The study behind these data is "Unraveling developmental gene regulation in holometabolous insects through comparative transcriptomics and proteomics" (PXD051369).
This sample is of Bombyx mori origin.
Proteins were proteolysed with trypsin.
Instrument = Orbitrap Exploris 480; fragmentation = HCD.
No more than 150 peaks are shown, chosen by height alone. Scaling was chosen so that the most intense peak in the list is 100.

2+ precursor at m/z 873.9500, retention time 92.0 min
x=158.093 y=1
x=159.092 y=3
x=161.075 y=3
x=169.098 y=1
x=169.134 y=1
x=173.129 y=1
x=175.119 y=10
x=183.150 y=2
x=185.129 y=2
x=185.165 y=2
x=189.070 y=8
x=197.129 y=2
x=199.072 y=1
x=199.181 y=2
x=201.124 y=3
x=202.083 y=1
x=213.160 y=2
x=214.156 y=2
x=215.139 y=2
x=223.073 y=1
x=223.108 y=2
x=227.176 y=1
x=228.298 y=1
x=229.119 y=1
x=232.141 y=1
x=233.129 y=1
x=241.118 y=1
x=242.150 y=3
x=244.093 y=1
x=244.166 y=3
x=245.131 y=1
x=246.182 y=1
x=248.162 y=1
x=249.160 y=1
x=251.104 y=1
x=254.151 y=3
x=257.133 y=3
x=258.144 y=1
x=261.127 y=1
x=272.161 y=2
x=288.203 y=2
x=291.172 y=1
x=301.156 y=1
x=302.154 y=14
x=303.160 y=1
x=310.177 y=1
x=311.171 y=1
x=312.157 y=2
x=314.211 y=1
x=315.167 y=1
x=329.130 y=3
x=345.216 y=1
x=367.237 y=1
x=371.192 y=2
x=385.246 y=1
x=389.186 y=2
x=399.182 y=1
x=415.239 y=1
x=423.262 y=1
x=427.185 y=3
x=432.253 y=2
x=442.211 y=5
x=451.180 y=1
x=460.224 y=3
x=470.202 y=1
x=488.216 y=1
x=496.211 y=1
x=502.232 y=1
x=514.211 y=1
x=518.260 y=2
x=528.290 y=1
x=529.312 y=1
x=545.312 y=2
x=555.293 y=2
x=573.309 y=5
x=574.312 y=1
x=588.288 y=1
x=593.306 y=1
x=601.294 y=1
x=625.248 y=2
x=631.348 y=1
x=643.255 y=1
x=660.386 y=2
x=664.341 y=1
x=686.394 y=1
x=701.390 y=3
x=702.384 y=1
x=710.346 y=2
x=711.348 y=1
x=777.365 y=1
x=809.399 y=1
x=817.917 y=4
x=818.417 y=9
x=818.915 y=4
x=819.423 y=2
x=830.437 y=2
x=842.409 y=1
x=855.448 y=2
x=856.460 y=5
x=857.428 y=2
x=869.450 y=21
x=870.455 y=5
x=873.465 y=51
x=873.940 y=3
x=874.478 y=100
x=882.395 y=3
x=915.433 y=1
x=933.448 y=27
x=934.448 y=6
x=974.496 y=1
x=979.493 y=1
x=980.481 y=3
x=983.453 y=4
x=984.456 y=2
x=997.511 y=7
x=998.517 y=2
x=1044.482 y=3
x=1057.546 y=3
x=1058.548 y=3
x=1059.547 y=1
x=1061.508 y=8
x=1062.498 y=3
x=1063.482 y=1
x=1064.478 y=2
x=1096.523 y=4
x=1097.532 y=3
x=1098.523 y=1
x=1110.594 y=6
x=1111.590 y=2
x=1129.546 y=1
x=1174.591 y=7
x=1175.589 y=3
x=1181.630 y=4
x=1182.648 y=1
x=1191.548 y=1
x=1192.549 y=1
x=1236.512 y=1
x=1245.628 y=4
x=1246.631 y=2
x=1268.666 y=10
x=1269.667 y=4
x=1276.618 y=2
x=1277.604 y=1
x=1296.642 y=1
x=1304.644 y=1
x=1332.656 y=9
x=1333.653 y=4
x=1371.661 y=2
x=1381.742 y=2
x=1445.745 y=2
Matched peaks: 175.119: y(1) +R, 288.203: y(2) +L, 593.306: y(5) +SM(+15.99)A, 933.448: y(8) +PNE, 1061.508: y(9) +Q, 1174.591: y(10) +L, 1245.628: y(11) +A, 1332.656: y(12) +S, 1445.745: y(13) +I, 189.070: b(2) +GM, 302.154: b(3) +L, 415.239: b(4) +I, 573.309: b(6) +SA, 686.394: b(7) +L, 158.093: y(1)-NH3, 529.312: y(5)-CH4SO, 869.450: y(8)-CH4SO, 915.433: y(8)-H2O, 997.511: y(9)-CH4SO, 1044.482: y(9)-NH3, 1110.594: y(10)-CH4SO, 1181.630: y(11)-CH4SO, 1268.666: y(12)-CH4SO, 1381.742: y(13)-CH4SO, 555.293: b(6)-H2O, 161.075: a(2), 545.312: a(6), 254.151: int ISA-H2O, 272.161: int ISA, 385.246: int LISA, 303.160: b(3) 13C, 574.312: b(6) 13C, 870.455: y(8)-CH4SO 13C, 934.448: y(8) 13C, 998.517: y(9)-CH4SO 13C, 1111.590: y(10)-CH4SO 13C, 1175.589: y(10) 13C, 1246.631: y(11) 13C, 1269.667: y(12)-CH4SO 13C, 1333.653: y(12) 13C
Interpretation: GMLISALQPNESM(+15.99)ALR
Conf.: 0.99
Alternatives: -
Modified residues: oxidation on M13 | Chemical formula: C73H127N21O24S2 | Precursor error: +2.9 ppm | Bonds covered: 10 of 15 | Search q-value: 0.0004 | Source protein: TOG domain-containing protein (A0A8R2M1S6) | Position in protein: 172-187 | Organism: Bombyx mori | Precursor neutral mass: 1745.885 Da